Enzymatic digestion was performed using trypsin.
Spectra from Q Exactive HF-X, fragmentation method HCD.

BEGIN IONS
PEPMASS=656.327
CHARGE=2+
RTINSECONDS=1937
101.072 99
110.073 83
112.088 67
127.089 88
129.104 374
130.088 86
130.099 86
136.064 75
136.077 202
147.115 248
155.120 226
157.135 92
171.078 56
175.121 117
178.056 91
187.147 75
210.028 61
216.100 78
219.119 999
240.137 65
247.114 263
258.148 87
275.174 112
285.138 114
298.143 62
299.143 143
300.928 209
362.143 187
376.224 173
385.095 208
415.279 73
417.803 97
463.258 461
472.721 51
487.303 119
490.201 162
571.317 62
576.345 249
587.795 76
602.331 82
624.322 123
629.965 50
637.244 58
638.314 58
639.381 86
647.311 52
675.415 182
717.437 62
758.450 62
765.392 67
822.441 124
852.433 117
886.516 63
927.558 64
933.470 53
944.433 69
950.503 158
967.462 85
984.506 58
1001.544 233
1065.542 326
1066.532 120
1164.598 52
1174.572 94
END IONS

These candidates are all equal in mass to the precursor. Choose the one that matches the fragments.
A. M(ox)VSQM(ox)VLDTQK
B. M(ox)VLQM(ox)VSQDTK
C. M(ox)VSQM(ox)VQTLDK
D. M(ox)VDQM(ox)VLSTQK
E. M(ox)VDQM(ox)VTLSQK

Answer: D

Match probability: 99%
Annotation:
147.115 → y(1) +K
275.174 → y(2) +Q
376.224 → y(3) +T
463.258 → y(4) +S
576.345 → y(5) +L
675.415 → y(6) +V
822.441 → y(7) +M(ox)
950.503 → y(8) +Q
1065.542 → y(9) +D
1164.598 → y(10) +V
247.114 → b(2) +M(ox)V
362.143 → b(3) +D
490.201 → b(4) +Q
637.244 → b(5) +M(ox)
129.104 → y(1)-H2O
130.088 → y(1)-NH3
258.148 → y(2)-NH3
758.450 → y(7)-CH4SO
886.516 → y(8)-CH4SO
933.470 → y(8)-NH3
1001.544 → y(9)-CH4SO
298.143 → b(3)-CH4SO
219.119 → a(2)
647.311 → precursor-H2O²⁺
101.072 → Imm-Q